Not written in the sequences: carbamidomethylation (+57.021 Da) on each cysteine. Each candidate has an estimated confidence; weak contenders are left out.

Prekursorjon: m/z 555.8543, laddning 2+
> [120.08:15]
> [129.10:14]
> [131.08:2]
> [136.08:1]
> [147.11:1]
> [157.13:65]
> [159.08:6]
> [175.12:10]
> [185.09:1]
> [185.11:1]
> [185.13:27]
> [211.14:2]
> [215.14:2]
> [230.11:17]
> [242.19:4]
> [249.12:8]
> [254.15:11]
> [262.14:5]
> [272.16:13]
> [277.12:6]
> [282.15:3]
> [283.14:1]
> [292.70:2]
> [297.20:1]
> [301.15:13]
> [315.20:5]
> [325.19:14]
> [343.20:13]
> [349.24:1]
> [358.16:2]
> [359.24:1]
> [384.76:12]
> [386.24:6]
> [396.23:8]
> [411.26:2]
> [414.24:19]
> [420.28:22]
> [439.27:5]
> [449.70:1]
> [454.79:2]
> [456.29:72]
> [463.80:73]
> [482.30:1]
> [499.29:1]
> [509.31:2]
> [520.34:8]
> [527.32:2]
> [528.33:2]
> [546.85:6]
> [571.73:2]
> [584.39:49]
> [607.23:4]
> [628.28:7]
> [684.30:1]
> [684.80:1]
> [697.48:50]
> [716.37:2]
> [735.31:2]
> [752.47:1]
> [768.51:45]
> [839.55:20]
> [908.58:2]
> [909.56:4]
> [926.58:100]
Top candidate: AISAALKPALR - firm
PTMs: none
Elemental formula: C50H91N15O13
Calculated monoisotopic mass: 1109.6921 Da
Error: +1.8 ppm
Bond coverage: 9 of 10
Protein match: Apolipoprotein F (APOF, Q13790)
Species: Homo sapiens
Measured neutral mass: 1109.694 Da
Fragment assignments: 175.12 = y1; 359.24 = y3; 456.29 = y4; 584.39 = y5; 292.70 = y5++; 697.48 = y6; 349.24 = y6++; 768.51 = y7; 384.76 = y7++; 839.55 = y8; 420.28 = y8++; 926.58 = y9; 463.80 = y9++; 520.34 = y10++; 185.13 = b2; 272.16 = b3; 343.20 = b4; 414.24 = b5; 527.32 = b6; 752.47 = b8; 439.27 = y4-NH3; 909.56 = y9-NH3; 454.79 = y9-H2O++; 254.15 = b3-H2O; 325.19 = b4-H2O; 396.23 = b5-H2O; 509.31 = b6-H2O; 157.13 = a2; 315.20 = a4; 386.24 = a5; 546.85 = precursor-H2O++; 131.08 = int. SA-CO; 159.08 = int. SA; 230.11 = int. SAA; 242.19 = int. LK; 297.20 = int. KPA

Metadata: Derived from Homo sapiens. Fragmented using HCD.